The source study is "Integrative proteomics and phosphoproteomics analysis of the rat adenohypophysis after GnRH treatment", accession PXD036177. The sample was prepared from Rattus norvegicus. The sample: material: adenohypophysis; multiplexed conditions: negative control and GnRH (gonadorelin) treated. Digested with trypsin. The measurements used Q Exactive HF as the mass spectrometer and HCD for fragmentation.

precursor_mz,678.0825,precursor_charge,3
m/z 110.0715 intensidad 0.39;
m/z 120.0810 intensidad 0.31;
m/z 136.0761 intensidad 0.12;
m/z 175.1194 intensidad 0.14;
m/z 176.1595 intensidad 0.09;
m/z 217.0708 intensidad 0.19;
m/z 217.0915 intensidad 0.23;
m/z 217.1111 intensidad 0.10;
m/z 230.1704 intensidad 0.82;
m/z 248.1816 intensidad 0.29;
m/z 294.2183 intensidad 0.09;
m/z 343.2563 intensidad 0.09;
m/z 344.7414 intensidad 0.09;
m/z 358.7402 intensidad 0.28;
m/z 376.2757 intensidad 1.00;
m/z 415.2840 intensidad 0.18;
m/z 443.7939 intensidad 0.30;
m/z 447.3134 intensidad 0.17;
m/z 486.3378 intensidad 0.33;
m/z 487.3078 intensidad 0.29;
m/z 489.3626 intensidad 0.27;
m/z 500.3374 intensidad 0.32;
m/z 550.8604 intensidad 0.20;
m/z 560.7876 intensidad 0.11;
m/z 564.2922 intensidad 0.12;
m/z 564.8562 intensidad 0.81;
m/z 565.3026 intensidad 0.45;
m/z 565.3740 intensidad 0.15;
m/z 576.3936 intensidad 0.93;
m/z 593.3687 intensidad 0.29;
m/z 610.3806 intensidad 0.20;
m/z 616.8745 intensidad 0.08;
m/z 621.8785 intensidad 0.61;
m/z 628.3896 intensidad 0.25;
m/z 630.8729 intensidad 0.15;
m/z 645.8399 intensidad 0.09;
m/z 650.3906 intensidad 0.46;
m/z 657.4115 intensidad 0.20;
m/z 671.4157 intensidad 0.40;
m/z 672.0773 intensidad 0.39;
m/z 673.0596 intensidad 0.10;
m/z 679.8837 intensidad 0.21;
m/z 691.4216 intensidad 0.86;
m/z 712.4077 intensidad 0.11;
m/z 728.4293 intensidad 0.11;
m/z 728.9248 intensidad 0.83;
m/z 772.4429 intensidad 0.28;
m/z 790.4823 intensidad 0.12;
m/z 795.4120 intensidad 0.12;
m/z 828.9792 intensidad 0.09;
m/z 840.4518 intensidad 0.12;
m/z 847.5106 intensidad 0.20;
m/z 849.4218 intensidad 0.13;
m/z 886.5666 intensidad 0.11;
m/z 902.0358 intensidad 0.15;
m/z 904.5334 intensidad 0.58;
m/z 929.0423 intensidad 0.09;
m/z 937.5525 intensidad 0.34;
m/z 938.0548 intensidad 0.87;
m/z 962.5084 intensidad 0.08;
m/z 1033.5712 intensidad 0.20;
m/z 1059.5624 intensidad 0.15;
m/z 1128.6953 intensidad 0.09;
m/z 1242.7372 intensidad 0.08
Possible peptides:
1) [+229.1629]-K[+229.1629]ELGLEGGVDSLK[+229.1629] (very high)
Formula: C82[13C]12H161N18[15N]3O27
Mass error: +3.6 ppm
Share of listed intensity explained: 56%
Bond coverage: 12 of 12
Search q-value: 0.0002
Protein: DnaJ heat shock protein family (Hsp40) member C9 (Dnajc9, A0ABK0KXH0)
Location: 205-217
Organism: Rattus norvegicus
Measured neutral mass: 2031.226 Da
Stretches of unproven order: none
Explained peaks:
m/z 110.0715 intensidad 0.39 <unknown>;
m/z 120.0810 intensidad 0.31 <unknown>;
m/z 136.0761 intensidad 0.12 <unknown>;
m/z 175.1194 intensidad 0.14 <unknown>;
m/z 176.1595 intensidad 0.09 <unknown>;
m/z 217.0708 intensidad 0.19 <unknown>;
m/z 217.0915 intensidad 0.23 <unknown>;
m/z 217.1111 intensidad 0.10 <unknown>;
m/z 230.1704 intensidad 0.82 <cleaved tag>;
m/z 248.1816 intensidad 0.29 <unknown>;
m/z 294.2183 intensidad 0.09 <b1(2+)>;
m/z 343.2563 intensidad 0.09 <unknown>;
m/z 344.7414 intensidad 0.09 <unknown>;
m/z 358.7402 intensidad 0.28 <b2(2+)>;
m/z 376.2757 intensidad 1.00 <y1>;
m/z 415.2840 intensidad 0.18 <b3(2+)>;
m/z 443.7939 intensidad 0.30 <b4(2+)>;
m/z 447.3134 intensidad 0.17 <unknown>;
m/z 486.3378 intensidad 0.33 <unknown>;
m/z 487.3078 intensidad 0.29 <unknown>;
m/z 489.3626 intensidad 0.27 <y2>;
m/z 500.3374 intensidad 0.32 <b5(2+)>;
m/z 550.8604 intensidad 0.20 <unknown>;
m/z 560.7876 intensidad 0.11 <unknown>;
m/z 564.2922 intensidad 0.12 <unknown>;
m/z 564.8562 intensidad 0.81 <b6(2+)>;
m/z 565.3026 intensidad 0.45 <unknown>;
m/z 565.3740 intensidad 0.15 <unknown>;
m/z 576.3936 intensidad 0.93 <y3>;
m/z 593.3687 intensidad 0.29 <b7(2+)>;
m/z 610.3806 intensidad 0.20 <unknown>;
m/z 616.8745 intensidad 0.08 <unknown>;
m/z 621.8785 intensidad 0.61 <b8(2+)>;
m/z 628.3896 intensidad 0.25 <unknown>;
m/z 630.8729 intensidad 0.15 <unknown>;
m/z 645.8399 intensidad 0.09 <unknown>;
m/z 650.3906 intensidad 0.46 <unknown>;
m/z 657.4115 intensidad 0.20 <unknown>;
m/z 671.4157 intensidad 0.40 <b9(2+)>;
m/z 672.0773 intensidad 0.39 <p-H2O(3+)>;
m/z 673.0596 intensidad 0.10 <unknown>;
m/z 679.8837 intensidad 0.21 <unknown>;
m/z 691.4216 intensidad 0.86 <y4>;
m/z 712.4077 intensidad 0.11 <unknown>;
m/z 728.4293 intensidad 0.11 <unknown>;
m/z 728.9248 intensidad 0.83 <b10(2+)>;
m/z 772.4429 intensidad 0.28 <b11(2+)>;
m/z 790.4823 intensidad 0.12 <y5>;
m/z 795.4120 intensidad 0.12 <unknown>;
m/z 828.9792 intensidad 0.09 <b12(2+)>;
m/z 840.4518 intensidad 0.12 <unknown>;
m/z 847.5106 intensidad 0.20 <y6>;
m/z 849.4218 intensidad 0.13 <unknown>;
m/z 886.5666 intensidad 0.11 <b4>;
m/z 902.0358 intensidad 0.15 <unknown>;
m/z 904.5334 intensidad 0.58 <y7>;
m/z 929.0423 intensidad 0.09 <unknown>;
m/z 937.5525 intensidad 0.34 <unknown>;
m/z 938.0548 intensidad 0.87 <unknown>;
m/z 962.5084 intensidad 0.08 <unknown>;
m/z 1033.5712 intensidad 0.20 <y8>;
m/z 1059.5624 intensidad 0.15 <unknown>;
m/z 1128.6953 intensidad 0.09 <b6>;
m/z 1242.7372 intensidad 0.08 <b8>